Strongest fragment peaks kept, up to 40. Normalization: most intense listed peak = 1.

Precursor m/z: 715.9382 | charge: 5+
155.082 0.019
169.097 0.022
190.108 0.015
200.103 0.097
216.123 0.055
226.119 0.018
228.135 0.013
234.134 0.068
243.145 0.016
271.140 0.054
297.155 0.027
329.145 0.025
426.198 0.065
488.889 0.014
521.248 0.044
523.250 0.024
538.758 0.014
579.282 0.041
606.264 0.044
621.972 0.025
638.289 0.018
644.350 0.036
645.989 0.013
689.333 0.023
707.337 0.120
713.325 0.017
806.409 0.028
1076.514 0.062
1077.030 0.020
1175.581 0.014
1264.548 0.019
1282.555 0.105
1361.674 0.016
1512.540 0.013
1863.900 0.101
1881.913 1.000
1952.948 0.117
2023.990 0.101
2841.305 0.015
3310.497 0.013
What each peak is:
m/z 1881.913: y19
m/z 707.337: b8
m/z 1952.948: y20
m/z 1282.555: b15
m/z 1863.900: y19-H2O
m/z 2023.990: y21
m/z 200.103: int AAG
m/z 426.198: b5
m/z 271.140: int AAAG
m/z 521.248: int PASQH
m/z 579.282: y5
m/z 806.409: y7
m/z 329.145: b4
m/z 523.250: b6
m/z 689.333: b8-H2O
m/z 169.097: int AP
m/z 1264.548: b15-H2O
m/z 155.082: int GP
m/z 1361.674: y14
m/z 1175.581: y12-H2O
m/z 228.135: int VQ
Shortlist:
- SSGPPPPSGSSGSEAAAGAAAPASQHPATGTGAVQTEAMK (90%)
Calculated mass: 3574.6594 Da
Explained intensity: 80%
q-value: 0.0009
Precursor neutral mass: 3574.655 Da

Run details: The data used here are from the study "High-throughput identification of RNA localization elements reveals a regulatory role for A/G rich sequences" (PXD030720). The origin of the sample is Mus musculus. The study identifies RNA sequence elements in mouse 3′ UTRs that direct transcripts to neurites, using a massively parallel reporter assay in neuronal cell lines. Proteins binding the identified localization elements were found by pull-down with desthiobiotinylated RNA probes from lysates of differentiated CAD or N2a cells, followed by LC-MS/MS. Recorded for this sample: material: RNA pull-down eluate from differentiated neuronal cell lysate; extract: desthiobiotinylated RNA affinity purification. The proteins underwent trypsin digestion. Acquired on Q Exactive HF. The peak lists were processed by MaxQuant, which moves fragments of known charge to their 1+ m/z.